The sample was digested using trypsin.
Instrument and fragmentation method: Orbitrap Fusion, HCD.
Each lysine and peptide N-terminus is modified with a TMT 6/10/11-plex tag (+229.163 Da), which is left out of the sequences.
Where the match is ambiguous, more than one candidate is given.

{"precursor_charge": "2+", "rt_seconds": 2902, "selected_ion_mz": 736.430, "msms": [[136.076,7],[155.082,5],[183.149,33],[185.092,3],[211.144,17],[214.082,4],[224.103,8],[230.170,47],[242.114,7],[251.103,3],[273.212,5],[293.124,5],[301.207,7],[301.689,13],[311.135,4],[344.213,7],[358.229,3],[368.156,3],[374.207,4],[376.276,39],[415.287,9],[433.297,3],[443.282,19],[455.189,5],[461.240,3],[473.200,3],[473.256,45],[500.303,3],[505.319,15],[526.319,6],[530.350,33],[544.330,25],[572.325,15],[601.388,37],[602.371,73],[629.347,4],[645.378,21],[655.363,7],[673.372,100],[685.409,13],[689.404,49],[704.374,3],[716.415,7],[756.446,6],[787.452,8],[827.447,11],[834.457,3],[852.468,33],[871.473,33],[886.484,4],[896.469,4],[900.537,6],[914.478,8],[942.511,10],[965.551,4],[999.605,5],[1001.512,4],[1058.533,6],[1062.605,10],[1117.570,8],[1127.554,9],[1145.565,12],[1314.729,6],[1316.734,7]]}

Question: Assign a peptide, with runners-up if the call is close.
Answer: AGDVLADAPGK - confident

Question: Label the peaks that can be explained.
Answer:
| m/z | ion |
|---|---|
| 230.170 | tag ion |
| 273.212 | a1 |
| 301.207 | b1 |
| 358.229 | b2 |
| 376.276 | y1 |
| 415.287 | y2-H2O |
| 433.297 | y2 |
| 473.256 | b3 |
| 500.303 | y8++ |
| 530.350 | y3 |
| 544.330 | a4 |
| 572.325 | b4 |
| 601.388 | y4 |
| 685.409 | b5 |
| 716.415 | y5 |
| 756.446 | b6 |
| 787.452 | y6 |
| 871.473 | b7 |
| 900.537 | y7 |
| 942.511 | b8 |
| 999.605 | y8 |

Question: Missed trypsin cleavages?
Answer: No missed sites.